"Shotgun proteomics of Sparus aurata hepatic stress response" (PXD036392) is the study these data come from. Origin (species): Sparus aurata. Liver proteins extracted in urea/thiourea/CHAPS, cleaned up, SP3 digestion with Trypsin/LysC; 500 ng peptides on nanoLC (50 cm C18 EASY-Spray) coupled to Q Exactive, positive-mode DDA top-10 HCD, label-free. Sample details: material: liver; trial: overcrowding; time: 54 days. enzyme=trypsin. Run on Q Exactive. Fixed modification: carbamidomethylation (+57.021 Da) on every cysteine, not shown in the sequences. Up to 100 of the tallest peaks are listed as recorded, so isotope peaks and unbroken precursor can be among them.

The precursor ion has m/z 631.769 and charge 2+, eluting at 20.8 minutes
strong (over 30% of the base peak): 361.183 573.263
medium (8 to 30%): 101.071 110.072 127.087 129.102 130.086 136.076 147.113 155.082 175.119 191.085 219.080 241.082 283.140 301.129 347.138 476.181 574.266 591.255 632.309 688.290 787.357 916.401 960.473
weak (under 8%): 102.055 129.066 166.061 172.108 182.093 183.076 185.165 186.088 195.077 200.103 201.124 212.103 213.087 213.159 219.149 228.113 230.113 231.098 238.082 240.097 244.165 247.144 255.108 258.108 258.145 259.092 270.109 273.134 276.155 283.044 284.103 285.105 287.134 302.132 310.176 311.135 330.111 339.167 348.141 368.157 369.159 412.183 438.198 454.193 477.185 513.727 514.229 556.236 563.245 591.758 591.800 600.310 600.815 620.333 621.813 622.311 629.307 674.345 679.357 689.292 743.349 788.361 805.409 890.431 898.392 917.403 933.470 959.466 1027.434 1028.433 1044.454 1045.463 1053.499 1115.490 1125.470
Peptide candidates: {"M(+15.99)AQEVDPDGER": "99%"}
Mods: oxidation on M1 | Formula: C49H79N15O22S | Matched intensity: 57% | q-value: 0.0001
Explained peaks: 101.071 immonium Q, 102.055 immonium E, 155.082 b2-64, 172.108 internal AQ-28, 175.119 y1, 191.085 a2, 200.103 internal AQ, 213.087 internal DP, 219.080 b2, 230.113 internal QE-28, 240.097 internal QE-18, 258.108 internal QE, 270.109 internal PDG, 283.140 b3-64, 287.134 y5(2+), 330.111 b3-17, 347.138 b3, 348.141 b3 isotope, 361.183 y3, 412.183 b4-64, 476.181 b4, 477.185 b4 isotope, 513.727 y9-18(2+), 514.229 y9-18(2+) isotope, 556.236 y5-17, 573.263 y5, 574.266 y5 isotope, 688.290 y6, 689.292 y6 isotope, 787.357 y7, 788.361 y7 isotope, 898.392 y8-18, 916.401 y8, 917.403 y8 isotope, 1027.434 y9-17, 1028.433 y9-17 isotope, 1044.454 y9, 1045.463 y9 isotope, 1115.490 y10